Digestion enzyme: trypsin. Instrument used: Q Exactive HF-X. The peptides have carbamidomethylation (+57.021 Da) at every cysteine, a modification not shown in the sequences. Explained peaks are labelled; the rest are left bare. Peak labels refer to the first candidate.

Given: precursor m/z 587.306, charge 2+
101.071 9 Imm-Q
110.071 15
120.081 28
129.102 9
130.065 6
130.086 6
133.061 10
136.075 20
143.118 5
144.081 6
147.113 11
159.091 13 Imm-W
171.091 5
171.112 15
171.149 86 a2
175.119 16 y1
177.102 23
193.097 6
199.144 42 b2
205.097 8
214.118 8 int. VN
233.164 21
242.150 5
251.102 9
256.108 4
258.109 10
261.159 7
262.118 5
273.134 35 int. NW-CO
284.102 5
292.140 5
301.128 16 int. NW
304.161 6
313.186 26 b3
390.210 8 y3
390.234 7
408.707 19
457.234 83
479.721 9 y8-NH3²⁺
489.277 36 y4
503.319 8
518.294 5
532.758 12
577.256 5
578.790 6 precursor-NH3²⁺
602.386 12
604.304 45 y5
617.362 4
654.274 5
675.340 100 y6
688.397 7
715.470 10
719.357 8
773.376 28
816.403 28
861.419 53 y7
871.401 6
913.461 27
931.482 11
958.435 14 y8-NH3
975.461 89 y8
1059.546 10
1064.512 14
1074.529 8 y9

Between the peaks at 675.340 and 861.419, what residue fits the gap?
Observed 186.079, residue mass 186.079, matched to tryptophan (W).

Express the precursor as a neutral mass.
The value is 1172.597 Da, the product of (m/z − 1.00728) and 2.

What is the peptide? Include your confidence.
VVNWADVQSR
Confidence: 0.99

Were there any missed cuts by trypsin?
None were missed.